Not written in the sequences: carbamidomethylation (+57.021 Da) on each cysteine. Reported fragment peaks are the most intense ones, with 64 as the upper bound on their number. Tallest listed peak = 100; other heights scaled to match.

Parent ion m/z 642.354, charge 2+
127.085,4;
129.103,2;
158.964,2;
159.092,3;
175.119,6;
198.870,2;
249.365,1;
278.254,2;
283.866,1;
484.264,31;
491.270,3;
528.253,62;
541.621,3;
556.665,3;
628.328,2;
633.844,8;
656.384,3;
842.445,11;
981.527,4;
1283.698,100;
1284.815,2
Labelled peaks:
y1: 175.119
y6: 656.384
y8: 842.445
b5: 628.328
b8: 981.527
b8^2: 491.270
parent-17^2: 633.844
parent: 1283.698
immonium W: 159.092
Peptide candidates:
#1 VWRGEKPQAGR (0.90)
Matched intensity: 55%
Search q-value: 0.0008
Stretches of unproven order: V1-R3, G4-E5, K6-Q8, A9-G10

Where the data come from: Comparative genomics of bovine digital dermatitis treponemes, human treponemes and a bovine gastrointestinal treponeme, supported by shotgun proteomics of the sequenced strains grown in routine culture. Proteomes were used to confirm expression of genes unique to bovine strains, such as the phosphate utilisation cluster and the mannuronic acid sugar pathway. Recorded for this sample: material: cell pellet. The enzyme used for digestion was trypsin. Instrument for these spectra: Q Exactive.